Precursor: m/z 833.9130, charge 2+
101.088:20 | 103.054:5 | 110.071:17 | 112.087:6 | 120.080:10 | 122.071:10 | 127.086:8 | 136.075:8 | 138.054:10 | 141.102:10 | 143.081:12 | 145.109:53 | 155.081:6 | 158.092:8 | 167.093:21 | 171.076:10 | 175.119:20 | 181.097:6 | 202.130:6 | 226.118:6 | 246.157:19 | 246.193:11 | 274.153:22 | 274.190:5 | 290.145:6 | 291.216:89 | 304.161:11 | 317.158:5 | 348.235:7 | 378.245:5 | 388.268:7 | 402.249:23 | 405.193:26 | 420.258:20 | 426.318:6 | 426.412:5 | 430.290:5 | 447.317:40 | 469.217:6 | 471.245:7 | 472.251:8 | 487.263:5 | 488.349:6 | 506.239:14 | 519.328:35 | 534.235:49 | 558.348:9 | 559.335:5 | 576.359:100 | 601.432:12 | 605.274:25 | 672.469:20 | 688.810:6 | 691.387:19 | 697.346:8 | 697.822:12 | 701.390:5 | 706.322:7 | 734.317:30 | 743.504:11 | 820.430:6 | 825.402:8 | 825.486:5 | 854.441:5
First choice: [iTRAQ4plex]-EMEAELEDERK[iTRAQ4plex] - confident, 99%
Molecular formula: C63[13C]6H115N17[15N]2O26S
Monoisotopic mass: 1665.8123 Da
Explained intensity: 56%
Protein: Myosin-9 (MYH9, P35579)
Residues: 1593-1603
Protein's organism: Homo sapiens
Neutral mass: 1665.811 Da
Order taken from the database: none
Peaks accounted for:
* 576.359 = y(3)
* 291.216 = y(1)
* 145.109 = cleaved tag
* 534.235 = b(3)
* 447.317 = y(2)
* 734.317 = b(5)
* 405.193 = b(2)
* 605.274 = b(4)
* 274.153 = b(1)
* 691.387 = y(4)
* 246.157 = a(1)
* 506.239 = a(3)
* 558.348 = y(3)-H2O
* 697.346 = y(10)(2+)
* 825.402 = precursor-NH3(2+)
* 706.322 = a(5)
* 820.430 = y(5)
* 688.810 = b(10)(2+)
* 112.087 = R-NH3 immonium
* 430.290 = y(2)-NH3
* 274.190 = y(1)-NH3
* 559.335 = y(3)-NH3

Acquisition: The sample is from Homo sapiens. Conditions of this sample: material: brain vessel tissue; groups in itraq mix: control and three intracranial aneurysm subgroups (pooled). Digested with trypsin. Fragmentation: HCD; instrument: LTQ Orbitrap.